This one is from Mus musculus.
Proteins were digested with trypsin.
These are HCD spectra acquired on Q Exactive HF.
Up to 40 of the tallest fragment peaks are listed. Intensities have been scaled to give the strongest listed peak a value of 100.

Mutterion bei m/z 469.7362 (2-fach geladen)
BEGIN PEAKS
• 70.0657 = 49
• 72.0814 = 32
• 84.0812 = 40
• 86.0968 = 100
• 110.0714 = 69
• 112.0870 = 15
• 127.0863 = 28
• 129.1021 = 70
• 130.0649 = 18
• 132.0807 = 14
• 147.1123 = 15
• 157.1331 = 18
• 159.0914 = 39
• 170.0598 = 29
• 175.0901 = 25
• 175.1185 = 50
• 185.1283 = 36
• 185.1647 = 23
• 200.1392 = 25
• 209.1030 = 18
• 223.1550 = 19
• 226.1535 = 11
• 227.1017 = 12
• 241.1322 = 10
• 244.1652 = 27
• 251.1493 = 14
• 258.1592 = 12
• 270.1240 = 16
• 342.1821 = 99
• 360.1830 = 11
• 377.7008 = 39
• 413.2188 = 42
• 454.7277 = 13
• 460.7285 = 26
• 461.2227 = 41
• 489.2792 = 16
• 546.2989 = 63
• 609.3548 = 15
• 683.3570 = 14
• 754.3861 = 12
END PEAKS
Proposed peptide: NLAENISR plus a sodium ion in place of a proton (+21.982 Da), site not determined - 25%; alternatively something unlisted - 75%
Matched peaks: 175.1185 -> y_1; 489.2792 -> y_4; 200.1392 -> a_2; 460.7285 -> precursor-H2O^2; 461.2227 -> precursor-NH3^2; 86.0968 -> immonium L/I; 112.0870 -> immonium R-NH3